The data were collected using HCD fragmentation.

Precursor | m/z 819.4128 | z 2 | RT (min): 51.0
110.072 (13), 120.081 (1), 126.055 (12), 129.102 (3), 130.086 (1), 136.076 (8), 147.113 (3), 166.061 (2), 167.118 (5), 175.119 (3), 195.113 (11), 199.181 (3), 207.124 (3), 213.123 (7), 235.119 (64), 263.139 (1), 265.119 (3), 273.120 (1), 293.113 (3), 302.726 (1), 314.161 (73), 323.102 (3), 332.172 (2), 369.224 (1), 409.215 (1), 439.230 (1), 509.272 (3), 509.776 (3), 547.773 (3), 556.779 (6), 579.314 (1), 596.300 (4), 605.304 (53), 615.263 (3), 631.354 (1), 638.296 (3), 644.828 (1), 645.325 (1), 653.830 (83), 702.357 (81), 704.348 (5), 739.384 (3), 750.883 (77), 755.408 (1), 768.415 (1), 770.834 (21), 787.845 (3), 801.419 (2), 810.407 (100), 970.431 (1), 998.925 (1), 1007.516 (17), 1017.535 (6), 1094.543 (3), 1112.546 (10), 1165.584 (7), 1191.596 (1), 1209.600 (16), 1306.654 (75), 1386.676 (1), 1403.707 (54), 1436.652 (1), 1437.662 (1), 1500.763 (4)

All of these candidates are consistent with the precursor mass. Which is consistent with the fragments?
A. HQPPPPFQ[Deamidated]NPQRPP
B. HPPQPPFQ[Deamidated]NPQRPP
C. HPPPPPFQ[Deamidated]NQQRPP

C fits best. In terms of matched b and y ions, the counts are 5 for A, 11 for B and 15 for C.

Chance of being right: 85%
Competing matches: HPPPPPFQNQQ[Deamidated]RPP (5%); HPPPPPFQNQ[Deamidated]QRPP (5%)
Marked peaks for the first candidate:
precursor-H2O^2+: 810.41
y11^2+: 653.83
y12^2+: 702.36
y13^2+: 750.88
y11: 1306.65
b3-H2O: 314.16
b2: 235.12
y12: 1403.71
y10^2+: 605.30
y10: 1209.60
imm H: 110.07
y2-H2O: 195.11
y9: 1112.55
y2: 213.12
y9^2+: 556.78
b12-H2O^2+: 704.35
y13: 1500.76
y6: 739.38
a2: 207.12
b3: 332.17
y12-NH3: 1386.68
imm F: 120.08
y3: 369.22